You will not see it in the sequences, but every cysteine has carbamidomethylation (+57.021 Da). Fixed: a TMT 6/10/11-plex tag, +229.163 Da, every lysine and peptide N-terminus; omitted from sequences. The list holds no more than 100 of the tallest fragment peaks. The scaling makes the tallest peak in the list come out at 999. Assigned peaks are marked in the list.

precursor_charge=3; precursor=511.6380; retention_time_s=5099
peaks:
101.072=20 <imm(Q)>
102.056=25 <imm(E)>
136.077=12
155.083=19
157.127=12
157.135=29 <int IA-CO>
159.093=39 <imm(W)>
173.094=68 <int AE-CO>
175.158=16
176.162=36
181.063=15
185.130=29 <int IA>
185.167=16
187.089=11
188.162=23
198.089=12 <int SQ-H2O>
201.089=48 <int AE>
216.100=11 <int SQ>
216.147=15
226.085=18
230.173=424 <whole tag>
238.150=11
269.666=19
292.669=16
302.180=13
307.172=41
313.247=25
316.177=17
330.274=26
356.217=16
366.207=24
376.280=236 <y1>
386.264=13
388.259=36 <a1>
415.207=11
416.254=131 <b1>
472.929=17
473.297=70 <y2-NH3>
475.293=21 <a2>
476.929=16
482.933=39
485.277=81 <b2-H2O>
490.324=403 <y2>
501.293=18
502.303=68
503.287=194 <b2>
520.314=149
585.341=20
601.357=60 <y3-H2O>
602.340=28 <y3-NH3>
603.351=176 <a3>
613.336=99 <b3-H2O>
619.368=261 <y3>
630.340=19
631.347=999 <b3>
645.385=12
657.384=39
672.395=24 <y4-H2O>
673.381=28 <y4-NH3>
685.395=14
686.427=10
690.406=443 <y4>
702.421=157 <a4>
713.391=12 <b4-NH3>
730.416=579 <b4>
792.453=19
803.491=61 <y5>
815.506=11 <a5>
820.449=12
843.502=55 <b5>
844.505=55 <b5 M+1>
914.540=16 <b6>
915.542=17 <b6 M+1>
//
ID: WSQVIAENK
Estimated confidence: very high, 99%
Formula: C64[13C]8H115N15[15N]2O19
Monoisotopic mass: 1531.8764 Da
Precursor error: +10.3 ppm
Backbone bonds with an ion: 8 of 8
Protein match: Trigger factor domain protein (Dhaf_0732, B8FW10)
Observed mass: 1531.892 Da

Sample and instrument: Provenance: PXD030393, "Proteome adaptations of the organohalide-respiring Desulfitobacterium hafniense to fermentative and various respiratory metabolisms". Sampled organism(s): Desulfitobacterium hafniense DCB-2. Sample details: strain: DCB-2; material: cells; extract: OFF-Gel peptide fraction; fraction: 07. Digestion: trypsin. Mass spectrometer Orbitrap Fusion Lumos, fragmentation HCD.